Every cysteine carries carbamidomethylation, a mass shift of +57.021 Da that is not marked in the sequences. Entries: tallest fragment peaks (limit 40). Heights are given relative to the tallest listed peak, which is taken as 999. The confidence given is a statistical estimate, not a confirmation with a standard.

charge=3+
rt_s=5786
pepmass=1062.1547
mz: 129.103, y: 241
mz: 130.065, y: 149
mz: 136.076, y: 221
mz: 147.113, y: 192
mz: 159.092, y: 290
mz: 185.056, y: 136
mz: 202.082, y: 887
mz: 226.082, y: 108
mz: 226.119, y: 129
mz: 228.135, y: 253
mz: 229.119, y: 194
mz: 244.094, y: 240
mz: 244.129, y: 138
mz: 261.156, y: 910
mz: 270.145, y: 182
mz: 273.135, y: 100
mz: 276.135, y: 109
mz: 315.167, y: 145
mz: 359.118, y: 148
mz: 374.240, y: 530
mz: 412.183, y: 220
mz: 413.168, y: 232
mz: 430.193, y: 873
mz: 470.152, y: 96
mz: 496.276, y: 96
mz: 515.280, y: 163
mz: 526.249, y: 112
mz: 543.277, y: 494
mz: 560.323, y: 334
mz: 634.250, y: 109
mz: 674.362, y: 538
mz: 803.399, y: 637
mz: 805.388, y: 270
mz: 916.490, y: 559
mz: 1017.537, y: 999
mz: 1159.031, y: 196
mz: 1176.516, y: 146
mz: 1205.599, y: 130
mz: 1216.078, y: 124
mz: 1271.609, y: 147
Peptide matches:
#1 SNIDIFQDNEIYGDNENWTLENWINK, near certain
Mods: none | Formula: C141H202N36O49 | Monoisotopic mass: 3183.4421 Da | Explained intensity: 84% | Bond coverage: 13 of 25 | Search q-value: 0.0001 | From protein: Inner membrane complex sub-compartment protein 3 (PF3D7_1460600, Q8IKM6) | Protein positions: 16-41 | Organism: Plasmodium falciparum | Measured neutral mass: 3183.442 Da
Annotated peaks: 147.113 [y(1)], 261.156 [y(2)], 374.240 [y(3)], 560.323 [y(4)], 674.362 [y(5)], 803.399 [y(6)], 916.490 [y(7)], 1017.537 [y(8)], 202.082 [b(2)], 315.167 [b(3)], 430.193 [b(4)], 543.277 [b(5)], 1176.516 [b(10)], 129.103 [y(1)-H2O], 244.129 [y(2)-NH3], 185.056 [b(2)-NH3], 412.183 [b(4)-H2O], 413.168 [b(4)-NH3], 526.249 [b(5)-NH3], 515.280 [a(5)], 228.135 [internal NI], 229.119 [internal ID], 244.094 [internal QD], 276.135 [internal FQ], 359.118 [internal DNE], 136.076 [immonium Y], 159.092 [immonium W]

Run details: Derived from Plasmodium falciparum 3D7. Experimental condition: strain: 3D7; material: schizont-stage parasites (saponin-lysed infected erythrocytes); treatment: vehicle (DMSO); time: 11 hours labelling, 34 to 45 hours post-invasion; medium: RPMI 1640 with Albumax II; extract: YnMyr-labelled proteins, neutravidin enriched. The sample was digested using trypsin. MS used: Q Exactive.